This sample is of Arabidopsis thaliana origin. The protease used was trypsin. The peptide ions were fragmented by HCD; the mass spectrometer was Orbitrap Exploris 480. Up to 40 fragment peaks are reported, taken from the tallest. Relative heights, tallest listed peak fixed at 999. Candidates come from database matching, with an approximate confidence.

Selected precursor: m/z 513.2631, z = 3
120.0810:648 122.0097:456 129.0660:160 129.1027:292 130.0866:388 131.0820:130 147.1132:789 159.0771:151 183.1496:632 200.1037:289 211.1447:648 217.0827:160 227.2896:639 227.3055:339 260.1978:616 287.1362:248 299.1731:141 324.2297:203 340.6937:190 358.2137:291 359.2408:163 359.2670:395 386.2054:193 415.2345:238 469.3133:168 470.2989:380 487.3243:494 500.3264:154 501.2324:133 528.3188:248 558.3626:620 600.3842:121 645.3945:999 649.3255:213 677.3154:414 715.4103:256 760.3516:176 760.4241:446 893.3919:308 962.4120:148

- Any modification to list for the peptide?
  Yes. On the peptide: methylthio (MMTS) blocking on C6.

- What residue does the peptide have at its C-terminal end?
  It is lysine (K).

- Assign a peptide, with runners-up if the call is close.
  - LPLFGC[Methylthio]TDSAQVLK [0.98]

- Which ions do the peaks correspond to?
  645.3945 → y6
147.1132 → y1
211.1447 → b2
120.0810 → imm(F)
183.1496 → a2
558.3626 → y5
260.1978 → y2
487.3243 → y4
760.4241 → y7
677.3154 → b6
359.2670 → y3
130.0866 → y1-NH3
470.2989 → y4-NH3
893.3919 → b8
129.1027 → y1-H2O
358.2137 → internal PLF
200.1037 → internal AQ
528.3188 → b5
287.1362 → internal SAQ
415.2345 → internal PLFG
649.3255 → a6
324.2297 → b3
386.2054 → internal SAQV
760.3516 → b7-H2O
469.3133 → y4-H2O
217.0827 → internal TD
500.3264 → a5
159.0771 → internal SA
962.4120 → b9-H2O
299.1731 → internal AQV
131.0820 → internal SA-CO

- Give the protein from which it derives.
  Ribulose bisphosphate carboxylase small subunit 2B, chloroplastic (RBCS-2B, P10797), residues 127 to 140; number of other genes with the same peptide: 5.

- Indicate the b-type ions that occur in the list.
  b2, b3, b5, b6 and b8.

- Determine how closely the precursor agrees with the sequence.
  Compared with the calculated m/z (513.2633), the error amounts to -0.4 ppm.